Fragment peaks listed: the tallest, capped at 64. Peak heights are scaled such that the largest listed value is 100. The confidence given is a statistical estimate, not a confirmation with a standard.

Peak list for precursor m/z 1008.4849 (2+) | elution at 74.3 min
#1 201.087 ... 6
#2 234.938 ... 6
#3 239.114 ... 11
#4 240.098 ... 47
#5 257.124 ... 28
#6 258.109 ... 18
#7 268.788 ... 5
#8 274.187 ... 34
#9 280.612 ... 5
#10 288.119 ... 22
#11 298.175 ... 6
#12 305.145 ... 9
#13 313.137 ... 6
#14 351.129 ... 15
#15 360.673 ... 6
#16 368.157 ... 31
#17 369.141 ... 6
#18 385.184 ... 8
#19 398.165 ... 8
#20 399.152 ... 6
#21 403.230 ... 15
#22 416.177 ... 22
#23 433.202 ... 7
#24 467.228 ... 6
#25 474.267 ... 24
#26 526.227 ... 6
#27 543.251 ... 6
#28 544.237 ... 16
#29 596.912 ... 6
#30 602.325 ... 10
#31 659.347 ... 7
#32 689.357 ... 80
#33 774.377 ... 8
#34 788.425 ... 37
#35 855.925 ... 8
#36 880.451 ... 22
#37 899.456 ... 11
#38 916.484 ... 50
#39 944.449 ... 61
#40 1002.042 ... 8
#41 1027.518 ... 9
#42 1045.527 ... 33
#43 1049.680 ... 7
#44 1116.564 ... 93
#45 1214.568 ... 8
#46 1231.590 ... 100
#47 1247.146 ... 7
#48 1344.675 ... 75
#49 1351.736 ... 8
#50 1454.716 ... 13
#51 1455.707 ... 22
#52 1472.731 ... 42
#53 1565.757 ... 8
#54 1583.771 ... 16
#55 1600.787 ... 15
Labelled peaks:
- 274.187: y2 +VR
- 403.230: y3 +E
- 474.267: y4 +A
- 602.325: y5 +Q
- 689.357: y6 +S
- 788.425: y7 +V
- 916.484: y8 +Q
- 1045.527: y9 +E
- 1116.564: y10 +A
- 1231.590: y11 +D
- 1344.675: y12 +L
- 1472.731: y13 +Q
- 1600.787: y14 +Q
- 288.119: b3 +SAE
- 416.177: b4 +Q
- 544.237: b5 +Q
- 899.456: y8-17
- 1027.518: y9-18
- 1214.568: y11-17
- 1454.716: y13-18
- 1455.707: y13-17
- 1583.771: y14-17
- 855.925: y15-18(2+)
- 398.165: b4-18
- 399.152: b4-17
- 526.227: b5-18
- 201.087: internal-AE
- 240.098: internal-EQ-18
- 257.124: internal-QQ
- 258.109: internal-EQ
- 385.184: internal-QQQ
Candidate peptides:
- SAEQQQLDAEQVSQAEVR [99%]
PTMs: none | Calculated mass: 2014.9556 Da | Intensity explained: 77% | Order taken from the database: S1-E3, V17-R18

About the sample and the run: The sample is from Chlorobaculum tepidum TLS. Conditions of this sample: material: whole cell lysate; time: 20 hours post incubation. For digestion, trypsin was used. Fragmentation by HCD.